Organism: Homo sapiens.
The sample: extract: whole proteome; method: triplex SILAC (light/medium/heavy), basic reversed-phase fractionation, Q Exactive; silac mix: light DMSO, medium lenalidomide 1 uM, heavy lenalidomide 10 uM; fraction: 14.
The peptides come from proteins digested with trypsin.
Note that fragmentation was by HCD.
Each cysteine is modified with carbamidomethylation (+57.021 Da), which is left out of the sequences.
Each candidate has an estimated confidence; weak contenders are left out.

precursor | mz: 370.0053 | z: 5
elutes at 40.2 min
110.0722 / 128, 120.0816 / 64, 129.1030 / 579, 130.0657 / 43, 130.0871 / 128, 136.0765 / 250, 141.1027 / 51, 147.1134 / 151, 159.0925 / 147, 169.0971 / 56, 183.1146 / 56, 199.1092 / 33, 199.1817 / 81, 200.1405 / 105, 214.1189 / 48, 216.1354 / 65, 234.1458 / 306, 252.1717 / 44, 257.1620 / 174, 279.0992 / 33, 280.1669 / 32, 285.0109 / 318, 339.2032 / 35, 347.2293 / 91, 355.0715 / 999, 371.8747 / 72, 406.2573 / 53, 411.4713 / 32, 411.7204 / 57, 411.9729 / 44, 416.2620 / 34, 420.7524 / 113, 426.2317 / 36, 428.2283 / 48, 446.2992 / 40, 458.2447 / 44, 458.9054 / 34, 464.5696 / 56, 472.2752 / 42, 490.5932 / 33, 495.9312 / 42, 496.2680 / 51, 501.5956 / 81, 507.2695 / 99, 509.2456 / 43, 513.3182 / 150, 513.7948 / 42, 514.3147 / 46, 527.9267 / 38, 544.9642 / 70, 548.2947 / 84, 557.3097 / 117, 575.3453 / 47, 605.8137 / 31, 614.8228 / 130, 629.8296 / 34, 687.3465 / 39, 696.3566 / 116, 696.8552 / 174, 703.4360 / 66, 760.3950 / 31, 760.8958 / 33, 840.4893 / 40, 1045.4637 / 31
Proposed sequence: VNLKYDSWHKEVLSK (very high, 99%)
Formula: C85H132N22O24 | Calculated mass: 1844.9785 Da | Share of listed intensity explained: 52% | Species: Homo sapiens
Interpreted peaks: {"110.0722": "immonium H", "129.1030": "y1-H2O", "130.0871": "y1-NH3", "136.0765": "immonium Y", "147.1134": "y1", "159.0925": "immonium W", "214.1189": "b2", "216.1354": "y2-H2O", "234.1458": "y2", "347.2293": "y3", "371.8747": "y9^3", "420.7524": "y7^2", "446.2992": "y4", "464.5696": "y11^3", "507.2695": "y12^3", "513.7948": "y8^2", "544.9642": "y13^3", "548.2947": "y9-H2O^2", "557.3097": "y9^2", "575.3453": "y5", "605.8137": "y10-H2O^2", "614.8228": "y10^2", "687.3465": "y11-H2O^2", "696.3566": "y11^2", "696.8552": "y11^2 M+1", "703.4360": "y6", "760.3950": "y12^2", "760.8958": "y12^2 M+1", "840.4893": "y7"}